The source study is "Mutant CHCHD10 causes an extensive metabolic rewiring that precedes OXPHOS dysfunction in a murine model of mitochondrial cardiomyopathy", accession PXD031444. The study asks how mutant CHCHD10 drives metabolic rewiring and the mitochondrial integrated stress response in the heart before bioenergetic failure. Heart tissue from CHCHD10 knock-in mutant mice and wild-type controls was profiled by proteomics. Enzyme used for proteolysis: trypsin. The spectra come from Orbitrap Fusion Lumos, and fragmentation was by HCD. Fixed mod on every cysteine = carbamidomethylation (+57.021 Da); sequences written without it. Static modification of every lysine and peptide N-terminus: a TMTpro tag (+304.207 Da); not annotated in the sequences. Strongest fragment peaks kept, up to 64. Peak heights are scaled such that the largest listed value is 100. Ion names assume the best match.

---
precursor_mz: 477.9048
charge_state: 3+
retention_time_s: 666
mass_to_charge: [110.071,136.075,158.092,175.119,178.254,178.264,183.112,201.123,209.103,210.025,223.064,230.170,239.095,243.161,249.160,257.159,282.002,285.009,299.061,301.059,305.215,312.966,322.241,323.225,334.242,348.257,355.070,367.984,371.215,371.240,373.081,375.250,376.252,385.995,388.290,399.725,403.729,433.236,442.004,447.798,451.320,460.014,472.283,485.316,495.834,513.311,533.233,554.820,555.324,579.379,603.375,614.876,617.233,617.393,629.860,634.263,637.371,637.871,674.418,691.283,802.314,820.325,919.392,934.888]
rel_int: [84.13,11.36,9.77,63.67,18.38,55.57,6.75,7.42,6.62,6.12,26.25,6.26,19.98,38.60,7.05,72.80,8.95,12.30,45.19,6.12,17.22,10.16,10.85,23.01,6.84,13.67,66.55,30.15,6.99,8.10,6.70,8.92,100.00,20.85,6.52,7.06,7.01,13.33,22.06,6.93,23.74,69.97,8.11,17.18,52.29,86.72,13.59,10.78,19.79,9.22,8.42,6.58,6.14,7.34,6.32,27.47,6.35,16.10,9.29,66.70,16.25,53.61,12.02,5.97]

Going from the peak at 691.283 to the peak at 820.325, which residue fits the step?
The gap comes to 129.042. The residue that fits is glutamate (E), residue mass 129.043.

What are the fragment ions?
[(175.119, "y1"), (634.263, "y5"), (691.283, "y6"), (820.325, "y7"), (919.392, "y8"), (376.252, "b1"), (513.311, "b2"), (257.159, "b2²⁺"), (371.215, "b4²⁺"), (399.725, "b5²⁺"), (158.092, "y1-NH3"), (617.233, "y5-NH3"), (802.314, "y7-H2O"), (348.257, "a1"), (485.316, "a2"), (110.071, "H immonium"), (305.215, "cleaved tag")]

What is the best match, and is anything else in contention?
AHVEGPSCDR
Confidence: high, 99%

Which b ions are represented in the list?
b1, b2, b4 and b5.

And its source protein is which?
Laminin subunit alpha-5 (Lama5, Q61001), residues 754 to 763.